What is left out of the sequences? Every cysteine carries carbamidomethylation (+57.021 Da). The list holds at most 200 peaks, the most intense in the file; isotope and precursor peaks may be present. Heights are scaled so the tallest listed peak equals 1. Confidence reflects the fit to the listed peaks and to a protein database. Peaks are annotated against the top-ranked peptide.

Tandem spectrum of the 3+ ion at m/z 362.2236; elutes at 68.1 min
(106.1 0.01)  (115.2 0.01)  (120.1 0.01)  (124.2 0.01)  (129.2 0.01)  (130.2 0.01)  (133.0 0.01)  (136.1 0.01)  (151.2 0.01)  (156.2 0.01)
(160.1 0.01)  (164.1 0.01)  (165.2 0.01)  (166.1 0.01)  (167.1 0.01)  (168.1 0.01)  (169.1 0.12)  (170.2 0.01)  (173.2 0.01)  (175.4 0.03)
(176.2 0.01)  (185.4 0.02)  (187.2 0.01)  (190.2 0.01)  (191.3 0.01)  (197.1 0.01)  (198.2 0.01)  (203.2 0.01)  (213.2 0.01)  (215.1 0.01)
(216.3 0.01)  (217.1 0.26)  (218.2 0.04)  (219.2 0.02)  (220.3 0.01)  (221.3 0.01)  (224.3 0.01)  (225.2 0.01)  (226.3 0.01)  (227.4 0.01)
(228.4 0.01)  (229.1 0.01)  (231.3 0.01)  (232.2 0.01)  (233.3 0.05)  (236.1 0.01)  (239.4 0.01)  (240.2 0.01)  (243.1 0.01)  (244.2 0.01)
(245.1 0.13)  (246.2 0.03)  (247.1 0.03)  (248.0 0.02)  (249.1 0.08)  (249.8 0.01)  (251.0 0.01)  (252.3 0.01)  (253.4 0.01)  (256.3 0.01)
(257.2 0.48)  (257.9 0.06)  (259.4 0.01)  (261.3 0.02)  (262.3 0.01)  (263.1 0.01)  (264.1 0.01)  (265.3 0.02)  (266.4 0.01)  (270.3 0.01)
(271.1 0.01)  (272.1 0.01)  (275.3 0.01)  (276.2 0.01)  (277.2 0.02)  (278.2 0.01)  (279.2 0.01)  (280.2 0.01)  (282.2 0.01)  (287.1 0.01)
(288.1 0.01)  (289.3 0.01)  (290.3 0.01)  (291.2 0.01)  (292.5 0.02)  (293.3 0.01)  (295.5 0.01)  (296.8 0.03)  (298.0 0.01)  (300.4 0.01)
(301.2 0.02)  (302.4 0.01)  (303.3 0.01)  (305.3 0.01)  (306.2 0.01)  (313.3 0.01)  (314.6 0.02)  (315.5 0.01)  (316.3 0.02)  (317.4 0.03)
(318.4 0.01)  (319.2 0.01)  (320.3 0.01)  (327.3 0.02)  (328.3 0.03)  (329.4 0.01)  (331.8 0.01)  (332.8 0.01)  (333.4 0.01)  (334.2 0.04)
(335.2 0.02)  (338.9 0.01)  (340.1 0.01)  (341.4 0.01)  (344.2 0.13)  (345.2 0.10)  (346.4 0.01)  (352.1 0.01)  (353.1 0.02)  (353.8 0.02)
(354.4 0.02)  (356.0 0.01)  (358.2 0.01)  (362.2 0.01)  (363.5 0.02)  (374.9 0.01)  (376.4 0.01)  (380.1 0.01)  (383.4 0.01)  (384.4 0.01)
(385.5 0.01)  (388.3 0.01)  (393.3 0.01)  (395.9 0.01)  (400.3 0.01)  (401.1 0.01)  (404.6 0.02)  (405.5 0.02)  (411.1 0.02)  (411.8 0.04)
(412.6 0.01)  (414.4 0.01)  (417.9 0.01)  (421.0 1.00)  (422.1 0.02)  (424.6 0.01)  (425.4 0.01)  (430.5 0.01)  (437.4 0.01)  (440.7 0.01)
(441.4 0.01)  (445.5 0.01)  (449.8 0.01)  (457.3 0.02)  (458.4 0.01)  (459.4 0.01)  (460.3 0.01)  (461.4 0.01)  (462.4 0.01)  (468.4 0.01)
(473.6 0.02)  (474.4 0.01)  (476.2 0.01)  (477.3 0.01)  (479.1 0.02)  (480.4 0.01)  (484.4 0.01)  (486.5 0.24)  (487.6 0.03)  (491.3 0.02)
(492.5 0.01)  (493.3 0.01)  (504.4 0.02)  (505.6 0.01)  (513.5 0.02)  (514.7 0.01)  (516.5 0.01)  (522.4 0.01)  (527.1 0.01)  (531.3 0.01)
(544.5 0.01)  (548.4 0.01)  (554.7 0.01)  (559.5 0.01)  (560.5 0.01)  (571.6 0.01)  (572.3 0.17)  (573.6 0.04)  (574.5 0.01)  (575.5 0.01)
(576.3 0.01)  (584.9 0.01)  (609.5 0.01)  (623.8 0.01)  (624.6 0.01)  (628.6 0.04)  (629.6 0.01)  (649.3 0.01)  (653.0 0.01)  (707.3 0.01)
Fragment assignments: 257.2: y4^2+ | 628.6: y5 | 421.0: y7^2+ | 486.5: y8^2+ | 245.1: b2 | 572.3: b5 | 334.2: b6-H2O^2+ | 217.1: a2 | 629.6: y5 13C
Peptide: LMLVDLRPK, probable
Modifications: none | Elemental formula: C49H89N13O12S | Protein match: Serine hydroxymethyltransferase (glyA, Q1D345) | Organism: Myxococcus xanthus | Termini: one end was not made by the enzyme | Stretches of unproven order: L3-V4, L6-K9

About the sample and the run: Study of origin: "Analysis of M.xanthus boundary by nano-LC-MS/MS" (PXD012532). The sample was sourced from Myxococcus xanthus DK 1622. Peptides were generated by digestion with trypsin. Spectra were acquired by CID fragmentation; the instrument was LTQ Orbitrap Velos. Fragment m/z values are accurate only to about 0.5.